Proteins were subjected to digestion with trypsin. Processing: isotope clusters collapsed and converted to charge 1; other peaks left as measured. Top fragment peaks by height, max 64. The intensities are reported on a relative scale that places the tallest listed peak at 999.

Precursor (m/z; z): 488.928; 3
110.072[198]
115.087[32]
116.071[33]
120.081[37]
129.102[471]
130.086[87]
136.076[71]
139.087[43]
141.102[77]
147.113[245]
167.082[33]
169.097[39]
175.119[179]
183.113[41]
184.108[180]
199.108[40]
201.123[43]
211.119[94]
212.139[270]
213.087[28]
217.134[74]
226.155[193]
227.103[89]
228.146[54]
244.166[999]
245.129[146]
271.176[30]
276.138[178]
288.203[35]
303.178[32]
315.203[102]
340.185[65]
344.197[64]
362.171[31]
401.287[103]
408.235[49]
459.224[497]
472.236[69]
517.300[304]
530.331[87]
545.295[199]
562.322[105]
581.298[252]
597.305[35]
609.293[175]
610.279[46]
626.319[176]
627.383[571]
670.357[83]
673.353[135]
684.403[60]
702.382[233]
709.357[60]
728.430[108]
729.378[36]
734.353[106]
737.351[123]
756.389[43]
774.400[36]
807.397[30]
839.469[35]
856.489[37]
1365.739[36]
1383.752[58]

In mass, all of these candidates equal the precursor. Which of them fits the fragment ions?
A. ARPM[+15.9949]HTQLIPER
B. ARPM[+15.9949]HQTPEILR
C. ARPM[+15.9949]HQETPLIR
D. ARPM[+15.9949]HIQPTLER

ARPM[+15.9949]HQTPEILR, option B.

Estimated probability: 99%
Ion assignments: 627.383: y_5 | 459.224: b_8-H2O 2+ | 581.298: a_5 | 545.295: b_5-CH4SO | 110.072: imm(H) | 175.119: y_1 | 609.293: b_5 | 673.353: b_6-CH4SO | 737.351: b_6 | 728.430: y_6 | 401.287: y_3 | 211.119: b_2-NH3 | 530.331: y_4 | 472.236: b_4 | 340.185: int. PEI | 709.357: a_6 | 228.146: b_2 | 408.235: b_4-CH4SO | 856.489: y_7 | 774.400: b_7-CH4SO | 839.469: y_7-NH3 | 288.203: y_2 | 271.176: y_2-NH3